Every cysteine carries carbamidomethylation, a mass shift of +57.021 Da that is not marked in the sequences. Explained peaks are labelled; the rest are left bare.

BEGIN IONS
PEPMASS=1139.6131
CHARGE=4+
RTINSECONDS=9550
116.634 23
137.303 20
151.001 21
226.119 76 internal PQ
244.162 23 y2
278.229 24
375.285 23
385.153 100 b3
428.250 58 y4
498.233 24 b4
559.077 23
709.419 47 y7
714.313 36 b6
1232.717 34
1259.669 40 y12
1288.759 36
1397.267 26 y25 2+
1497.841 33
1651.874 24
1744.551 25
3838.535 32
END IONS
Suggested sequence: (+27.99)-MPQLDTSTWFITIISSMITLFILFQLKVSSQTFPLAPSPK 40%
Precursor neutral mass: 4554.423 Da

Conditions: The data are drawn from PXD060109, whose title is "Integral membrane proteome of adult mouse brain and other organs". This sample is of Mus musculus origin. The sample: genotype: wild type; material: heart; extract: integral membrane fraction (carbonate-extracted); time: adult. Digestion enzyme: trypsin.